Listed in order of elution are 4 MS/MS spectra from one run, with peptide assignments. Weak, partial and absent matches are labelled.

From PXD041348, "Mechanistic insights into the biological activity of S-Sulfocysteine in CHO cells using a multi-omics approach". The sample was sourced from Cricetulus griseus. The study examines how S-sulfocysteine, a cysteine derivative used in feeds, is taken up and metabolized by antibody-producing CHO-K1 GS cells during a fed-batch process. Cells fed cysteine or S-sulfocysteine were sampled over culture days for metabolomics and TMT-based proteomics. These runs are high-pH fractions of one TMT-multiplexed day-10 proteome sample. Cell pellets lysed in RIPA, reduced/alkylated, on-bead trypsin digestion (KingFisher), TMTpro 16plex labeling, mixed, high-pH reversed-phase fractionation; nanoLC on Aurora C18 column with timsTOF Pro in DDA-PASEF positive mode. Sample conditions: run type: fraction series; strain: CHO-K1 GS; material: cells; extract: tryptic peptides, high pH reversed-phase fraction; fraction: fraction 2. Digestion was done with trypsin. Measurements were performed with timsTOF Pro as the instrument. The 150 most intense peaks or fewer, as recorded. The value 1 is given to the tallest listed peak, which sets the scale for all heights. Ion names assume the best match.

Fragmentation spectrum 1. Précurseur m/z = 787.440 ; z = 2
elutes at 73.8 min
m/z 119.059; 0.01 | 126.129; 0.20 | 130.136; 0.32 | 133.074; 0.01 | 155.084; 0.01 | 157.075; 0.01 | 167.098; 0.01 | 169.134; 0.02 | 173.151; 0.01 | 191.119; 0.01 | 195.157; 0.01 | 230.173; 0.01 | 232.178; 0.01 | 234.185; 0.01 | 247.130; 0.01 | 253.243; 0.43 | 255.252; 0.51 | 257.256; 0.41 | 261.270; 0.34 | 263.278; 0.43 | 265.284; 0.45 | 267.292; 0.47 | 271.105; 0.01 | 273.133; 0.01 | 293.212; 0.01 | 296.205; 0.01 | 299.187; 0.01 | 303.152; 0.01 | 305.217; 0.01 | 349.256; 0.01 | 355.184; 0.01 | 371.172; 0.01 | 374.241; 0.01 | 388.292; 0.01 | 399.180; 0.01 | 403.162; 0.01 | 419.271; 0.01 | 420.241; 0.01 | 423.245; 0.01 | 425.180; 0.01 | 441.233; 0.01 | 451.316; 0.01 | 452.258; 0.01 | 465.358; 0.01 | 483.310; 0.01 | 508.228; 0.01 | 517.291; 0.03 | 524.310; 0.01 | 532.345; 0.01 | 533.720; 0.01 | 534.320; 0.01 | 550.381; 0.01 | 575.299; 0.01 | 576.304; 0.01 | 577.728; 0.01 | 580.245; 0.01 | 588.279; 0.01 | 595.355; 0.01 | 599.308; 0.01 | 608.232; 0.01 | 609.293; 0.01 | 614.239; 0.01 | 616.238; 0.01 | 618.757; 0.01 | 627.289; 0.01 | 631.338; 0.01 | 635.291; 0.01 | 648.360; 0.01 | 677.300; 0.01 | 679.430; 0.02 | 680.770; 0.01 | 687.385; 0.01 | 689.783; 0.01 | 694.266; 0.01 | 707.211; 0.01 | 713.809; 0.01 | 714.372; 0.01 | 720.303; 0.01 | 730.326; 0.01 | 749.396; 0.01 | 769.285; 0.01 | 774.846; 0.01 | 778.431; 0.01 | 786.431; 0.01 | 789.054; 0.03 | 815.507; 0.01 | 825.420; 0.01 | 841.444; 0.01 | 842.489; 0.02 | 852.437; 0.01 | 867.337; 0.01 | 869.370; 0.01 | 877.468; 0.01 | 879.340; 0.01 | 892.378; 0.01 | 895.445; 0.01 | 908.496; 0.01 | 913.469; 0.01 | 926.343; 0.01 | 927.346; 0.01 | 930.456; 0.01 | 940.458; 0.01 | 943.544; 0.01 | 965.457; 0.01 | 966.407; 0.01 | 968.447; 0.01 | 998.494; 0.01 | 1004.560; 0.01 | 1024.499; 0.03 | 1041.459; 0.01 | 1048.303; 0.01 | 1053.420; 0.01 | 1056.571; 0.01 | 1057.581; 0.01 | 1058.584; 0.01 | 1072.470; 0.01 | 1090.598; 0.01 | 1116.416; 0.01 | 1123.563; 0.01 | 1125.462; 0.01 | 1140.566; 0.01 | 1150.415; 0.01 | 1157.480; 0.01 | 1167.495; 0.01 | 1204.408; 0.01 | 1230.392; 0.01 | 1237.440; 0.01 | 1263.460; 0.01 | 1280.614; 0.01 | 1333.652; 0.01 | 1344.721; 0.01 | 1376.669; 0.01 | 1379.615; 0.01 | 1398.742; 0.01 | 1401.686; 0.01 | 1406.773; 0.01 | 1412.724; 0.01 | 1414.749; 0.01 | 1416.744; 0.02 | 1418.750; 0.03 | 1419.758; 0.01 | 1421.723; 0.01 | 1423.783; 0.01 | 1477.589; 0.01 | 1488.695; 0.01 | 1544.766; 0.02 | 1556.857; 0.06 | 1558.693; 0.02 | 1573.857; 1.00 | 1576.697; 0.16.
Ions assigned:
451.316	y1 +K(+304.21)
550.381	y2 +V
679.430	y3 +E
842.489	y4 +Y
943.544	y5 +T
1057.581	y6 +N
517.291	b2 +(+304.21)-PD
631.338	b3 +N
895.445	b5 +TY
1024.499	b6 +E
1123.563	b7 +V
714.372	b4-H2O
778.431	prec-H2O 2+
1573.857	prec
126.129	tag reporter
130.136	tag reporter
1058.584	y6 isotope
Assignment: (+304.21)-PDNTYEVK(+304.21)
Confidence: 0.80
Other possibilities: something else, probability 0.20
Precursor neutral mass: 1572.865 Da

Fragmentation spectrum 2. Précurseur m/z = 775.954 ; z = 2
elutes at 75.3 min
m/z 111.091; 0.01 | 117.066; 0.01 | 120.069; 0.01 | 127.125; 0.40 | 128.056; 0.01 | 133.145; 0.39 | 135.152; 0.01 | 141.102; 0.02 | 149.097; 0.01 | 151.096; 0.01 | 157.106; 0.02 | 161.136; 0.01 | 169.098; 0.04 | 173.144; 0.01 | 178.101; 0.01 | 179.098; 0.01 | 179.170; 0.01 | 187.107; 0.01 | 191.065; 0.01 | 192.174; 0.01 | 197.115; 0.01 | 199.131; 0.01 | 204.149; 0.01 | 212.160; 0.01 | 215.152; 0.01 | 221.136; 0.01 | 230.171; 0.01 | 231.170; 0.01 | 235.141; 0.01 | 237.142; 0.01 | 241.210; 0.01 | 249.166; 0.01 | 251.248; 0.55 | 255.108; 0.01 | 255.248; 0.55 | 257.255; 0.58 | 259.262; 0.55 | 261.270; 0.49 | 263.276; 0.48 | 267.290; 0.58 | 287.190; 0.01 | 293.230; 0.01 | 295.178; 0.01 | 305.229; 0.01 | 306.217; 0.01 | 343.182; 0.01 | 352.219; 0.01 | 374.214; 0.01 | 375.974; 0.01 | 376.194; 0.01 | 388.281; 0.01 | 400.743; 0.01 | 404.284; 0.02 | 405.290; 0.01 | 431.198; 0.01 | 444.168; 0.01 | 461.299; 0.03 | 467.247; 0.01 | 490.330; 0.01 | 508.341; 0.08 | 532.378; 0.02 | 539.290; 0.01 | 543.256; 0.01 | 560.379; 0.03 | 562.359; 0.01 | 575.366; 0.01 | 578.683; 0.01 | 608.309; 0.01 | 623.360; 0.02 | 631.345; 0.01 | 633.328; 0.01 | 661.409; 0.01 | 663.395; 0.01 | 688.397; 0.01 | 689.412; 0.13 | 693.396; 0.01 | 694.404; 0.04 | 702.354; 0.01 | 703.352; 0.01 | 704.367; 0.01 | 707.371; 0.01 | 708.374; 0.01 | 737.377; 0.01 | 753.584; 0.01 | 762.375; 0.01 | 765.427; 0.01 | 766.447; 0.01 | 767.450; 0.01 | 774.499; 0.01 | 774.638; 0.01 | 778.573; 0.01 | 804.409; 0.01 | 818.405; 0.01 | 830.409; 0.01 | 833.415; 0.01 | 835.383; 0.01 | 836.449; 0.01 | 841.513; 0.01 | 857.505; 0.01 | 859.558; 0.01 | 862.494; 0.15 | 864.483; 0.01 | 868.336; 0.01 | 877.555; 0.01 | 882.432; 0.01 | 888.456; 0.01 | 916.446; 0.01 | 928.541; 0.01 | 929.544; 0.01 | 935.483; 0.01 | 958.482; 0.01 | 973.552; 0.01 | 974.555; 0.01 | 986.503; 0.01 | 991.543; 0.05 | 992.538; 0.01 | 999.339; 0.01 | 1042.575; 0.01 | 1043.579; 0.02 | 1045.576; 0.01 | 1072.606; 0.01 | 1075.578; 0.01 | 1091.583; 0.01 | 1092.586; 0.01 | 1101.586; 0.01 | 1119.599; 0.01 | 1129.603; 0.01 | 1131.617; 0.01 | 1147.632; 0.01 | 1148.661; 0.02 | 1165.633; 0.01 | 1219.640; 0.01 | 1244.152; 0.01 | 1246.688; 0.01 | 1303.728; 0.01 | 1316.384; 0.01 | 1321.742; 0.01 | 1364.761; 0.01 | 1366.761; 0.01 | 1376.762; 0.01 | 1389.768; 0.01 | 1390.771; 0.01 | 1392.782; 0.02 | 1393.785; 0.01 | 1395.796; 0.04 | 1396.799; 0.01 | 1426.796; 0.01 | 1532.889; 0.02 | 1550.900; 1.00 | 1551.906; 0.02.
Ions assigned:
508.341	y2 +GK(+304.21)
623.360	y3 +D
694.404	y4 +A
765.427	y5 +A
862.494	y6 +P
991.543	y7 +E
1147.632	y9 +GV
404.284	b1 +(+304.21)-V
461.299	b2 +G
560.379	b3 +V
689.412	b4 +E
857.505	b6 +PA
928.541	b7 +A
1043.579	b8 +D
490.330	y2-H2O
374.214	y5-H2O 2+
1072.606	y8-H2O
1129.603	y9-H2O
532.378	a3
1550.900	prec
127.125	tag reporter
133.145	tag reporter
135.152	tag reporter
405.290	b1 isotope
929.544	b7 isotope
992.538	y7 isotope
1551.906	prec isotope
Assignment: (+304.21)-VGVEPAADGK(+304.21)
Confidence: 0.90
Modifications: a TMTpro tag on the N-terminus and a TMTpro tag on K10 | Molecular formula: C56[13C]14H117N13[15N]4O21 | Precursor neutral mass: 1549.893 Da

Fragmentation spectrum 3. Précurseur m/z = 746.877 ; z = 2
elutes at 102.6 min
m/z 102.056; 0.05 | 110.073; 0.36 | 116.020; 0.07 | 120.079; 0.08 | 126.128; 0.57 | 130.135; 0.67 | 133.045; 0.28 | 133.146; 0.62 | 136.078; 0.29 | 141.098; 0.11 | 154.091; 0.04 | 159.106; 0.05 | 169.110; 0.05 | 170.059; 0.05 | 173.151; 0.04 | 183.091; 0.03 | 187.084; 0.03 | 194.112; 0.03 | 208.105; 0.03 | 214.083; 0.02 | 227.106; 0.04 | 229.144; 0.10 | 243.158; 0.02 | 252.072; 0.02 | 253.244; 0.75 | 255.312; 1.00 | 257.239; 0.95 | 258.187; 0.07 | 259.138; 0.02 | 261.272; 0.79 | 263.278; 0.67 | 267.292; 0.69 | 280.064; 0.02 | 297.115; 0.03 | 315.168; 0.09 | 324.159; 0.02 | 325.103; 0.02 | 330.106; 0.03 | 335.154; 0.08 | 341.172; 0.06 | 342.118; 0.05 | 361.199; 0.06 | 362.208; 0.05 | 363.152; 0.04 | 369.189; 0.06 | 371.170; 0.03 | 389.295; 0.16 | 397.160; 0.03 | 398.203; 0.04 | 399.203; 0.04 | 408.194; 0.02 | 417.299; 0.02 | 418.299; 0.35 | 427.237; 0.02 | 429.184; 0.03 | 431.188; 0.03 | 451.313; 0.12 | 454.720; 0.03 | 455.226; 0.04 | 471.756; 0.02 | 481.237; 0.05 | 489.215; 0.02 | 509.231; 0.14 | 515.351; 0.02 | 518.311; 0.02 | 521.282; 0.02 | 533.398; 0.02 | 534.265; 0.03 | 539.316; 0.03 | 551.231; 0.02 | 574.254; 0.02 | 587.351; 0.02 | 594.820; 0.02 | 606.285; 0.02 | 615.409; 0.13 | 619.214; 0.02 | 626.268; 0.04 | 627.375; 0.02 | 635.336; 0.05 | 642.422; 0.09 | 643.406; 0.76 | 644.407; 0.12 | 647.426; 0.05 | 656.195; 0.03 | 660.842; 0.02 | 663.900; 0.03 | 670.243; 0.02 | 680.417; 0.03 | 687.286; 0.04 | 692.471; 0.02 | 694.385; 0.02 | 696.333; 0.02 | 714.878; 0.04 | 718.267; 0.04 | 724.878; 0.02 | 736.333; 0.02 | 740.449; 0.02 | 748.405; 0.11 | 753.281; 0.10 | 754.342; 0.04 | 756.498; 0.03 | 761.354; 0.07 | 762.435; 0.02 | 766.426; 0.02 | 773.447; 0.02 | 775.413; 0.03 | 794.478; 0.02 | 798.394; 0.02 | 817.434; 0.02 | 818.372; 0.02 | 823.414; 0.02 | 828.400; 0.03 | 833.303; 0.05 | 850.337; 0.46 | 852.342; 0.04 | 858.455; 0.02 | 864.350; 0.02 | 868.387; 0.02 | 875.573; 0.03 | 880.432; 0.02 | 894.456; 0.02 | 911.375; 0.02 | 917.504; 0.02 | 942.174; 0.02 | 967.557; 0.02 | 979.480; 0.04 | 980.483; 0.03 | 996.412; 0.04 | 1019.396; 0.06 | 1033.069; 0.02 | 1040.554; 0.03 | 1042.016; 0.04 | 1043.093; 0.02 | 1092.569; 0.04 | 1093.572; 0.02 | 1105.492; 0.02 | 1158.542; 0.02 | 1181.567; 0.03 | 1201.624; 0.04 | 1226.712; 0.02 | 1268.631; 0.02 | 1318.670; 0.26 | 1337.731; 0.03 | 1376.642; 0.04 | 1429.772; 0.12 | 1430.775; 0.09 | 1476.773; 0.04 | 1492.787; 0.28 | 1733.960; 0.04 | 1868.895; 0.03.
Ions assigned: none made
Assignment: no confident match
Precursor neutral mass: 1491.739 Da

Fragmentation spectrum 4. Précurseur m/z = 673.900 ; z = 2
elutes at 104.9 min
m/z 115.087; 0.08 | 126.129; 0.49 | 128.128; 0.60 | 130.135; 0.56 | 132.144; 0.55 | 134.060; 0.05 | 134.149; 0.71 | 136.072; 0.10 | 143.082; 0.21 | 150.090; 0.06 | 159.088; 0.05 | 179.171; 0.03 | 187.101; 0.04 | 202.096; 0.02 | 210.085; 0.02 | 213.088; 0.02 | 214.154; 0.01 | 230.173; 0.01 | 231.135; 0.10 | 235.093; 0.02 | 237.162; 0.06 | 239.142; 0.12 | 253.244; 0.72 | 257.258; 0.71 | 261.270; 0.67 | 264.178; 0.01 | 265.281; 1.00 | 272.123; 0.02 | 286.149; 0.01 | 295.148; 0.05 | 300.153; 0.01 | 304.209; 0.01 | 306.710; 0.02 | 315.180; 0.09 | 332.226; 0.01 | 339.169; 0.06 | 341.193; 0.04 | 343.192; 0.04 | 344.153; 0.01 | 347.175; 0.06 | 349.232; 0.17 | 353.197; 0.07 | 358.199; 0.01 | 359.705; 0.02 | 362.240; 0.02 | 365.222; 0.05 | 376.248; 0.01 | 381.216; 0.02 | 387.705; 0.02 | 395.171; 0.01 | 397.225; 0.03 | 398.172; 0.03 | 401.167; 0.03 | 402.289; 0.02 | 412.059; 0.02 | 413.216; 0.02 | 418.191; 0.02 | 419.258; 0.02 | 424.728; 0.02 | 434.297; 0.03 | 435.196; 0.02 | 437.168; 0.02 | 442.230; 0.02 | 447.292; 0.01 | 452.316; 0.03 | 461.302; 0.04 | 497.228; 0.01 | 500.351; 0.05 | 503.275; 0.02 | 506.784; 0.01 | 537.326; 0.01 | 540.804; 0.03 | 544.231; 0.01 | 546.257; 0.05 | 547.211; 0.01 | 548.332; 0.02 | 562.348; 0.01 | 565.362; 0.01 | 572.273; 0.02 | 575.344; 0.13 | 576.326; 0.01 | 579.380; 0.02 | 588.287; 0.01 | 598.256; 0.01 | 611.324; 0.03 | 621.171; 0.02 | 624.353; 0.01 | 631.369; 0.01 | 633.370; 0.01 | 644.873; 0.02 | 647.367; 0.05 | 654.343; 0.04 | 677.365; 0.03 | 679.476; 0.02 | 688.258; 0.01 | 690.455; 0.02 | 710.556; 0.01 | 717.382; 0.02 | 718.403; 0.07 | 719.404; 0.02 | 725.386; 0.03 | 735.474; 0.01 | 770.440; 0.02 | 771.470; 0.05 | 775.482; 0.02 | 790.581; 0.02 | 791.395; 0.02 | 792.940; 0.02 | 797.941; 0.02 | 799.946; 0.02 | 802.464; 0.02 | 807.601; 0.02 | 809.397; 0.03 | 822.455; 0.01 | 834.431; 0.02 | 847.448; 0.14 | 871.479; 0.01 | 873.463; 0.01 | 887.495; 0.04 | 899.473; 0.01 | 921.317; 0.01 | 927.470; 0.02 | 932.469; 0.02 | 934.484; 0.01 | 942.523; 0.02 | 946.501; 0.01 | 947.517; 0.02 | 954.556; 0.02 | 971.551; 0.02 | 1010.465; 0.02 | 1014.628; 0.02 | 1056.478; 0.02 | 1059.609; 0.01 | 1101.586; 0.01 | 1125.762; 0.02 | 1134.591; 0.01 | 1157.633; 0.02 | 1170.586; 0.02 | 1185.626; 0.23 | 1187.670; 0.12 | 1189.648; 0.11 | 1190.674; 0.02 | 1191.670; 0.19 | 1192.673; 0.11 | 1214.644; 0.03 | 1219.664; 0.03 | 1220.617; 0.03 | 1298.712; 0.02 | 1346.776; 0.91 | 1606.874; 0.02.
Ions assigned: none made
Assignment: no reliable match
Precursor neutral mass: 1345.785 Da